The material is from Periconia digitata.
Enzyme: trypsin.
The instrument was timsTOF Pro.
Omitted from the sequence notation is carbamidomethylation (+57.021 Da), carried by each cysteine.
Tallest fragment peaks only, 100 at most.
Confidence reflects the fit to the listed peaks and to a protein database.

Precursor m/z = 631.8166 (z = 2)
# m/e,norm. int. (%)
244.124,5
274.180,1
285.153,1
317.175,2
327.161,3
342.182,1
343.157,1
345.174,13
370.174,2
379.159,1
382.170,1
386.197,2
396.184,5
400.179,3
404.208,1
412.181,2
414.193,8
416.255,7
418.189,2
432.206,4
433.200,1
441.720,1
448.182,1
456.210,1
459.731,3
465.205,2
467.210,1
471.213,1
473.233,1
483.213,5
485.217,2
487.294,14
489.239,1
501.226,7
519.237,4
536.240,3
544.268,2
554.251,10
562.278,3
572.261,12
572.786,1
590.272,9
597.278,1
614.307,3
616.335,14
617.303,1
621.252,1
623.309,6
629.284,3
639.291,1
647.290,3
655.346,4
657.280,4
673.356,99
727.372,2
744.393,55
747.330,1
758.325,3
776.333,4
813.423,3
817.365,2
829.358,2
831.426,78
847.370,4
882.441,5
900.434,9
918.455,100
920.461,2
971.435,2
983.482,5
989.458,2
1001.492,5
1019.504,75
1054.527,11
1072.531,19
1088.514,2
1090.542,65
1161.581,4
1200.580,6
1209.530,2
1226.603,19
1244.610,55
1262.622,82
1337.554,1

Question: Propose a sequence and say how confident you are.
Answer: TAATSSAGEAAAVR
Assignment confidence: very strong

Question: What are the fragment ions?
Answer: 918.455 (y10), 673.356 (y7), 1262.622 (precursor), 831.426 (y9), 1019.504 (y11), 1090.542 (y12), 744.393 (y8), 1072.531 (y12-H2O), 487.294 (y5), 616.335 (y6), 345.174 (b4), 572.261 (b7-H2O), 900.434 (y10-H2O), 590.272 (b7), 414.193 (b5-H2O), 416.255 (y4), 501.226 (b6-H2O), 623.309 (precursor-NH3++), 1001.492 (y11-H2O), 244.124 (b3), 776.333 (b9), 847.370 (b10), 432.206 (b5), 1161.581 (y13), 519.237 (b6), 655.346 (y7-H2O), 758.325 (b9-H2O), 813.423 (y9-H2O), 327.161 (b4-H2O), 459.731 (y10++), 562.278 (a7), 629.284 (b8-H2O), 647.290 (b8), 727.372 (y8-NH3), 971.435 (b12-H2O), 829.358 (b10-H2O), 1088.514 (b13), 404.208 (a5), 572.786 (y13-NH3++), 343.157 (internal EAAA)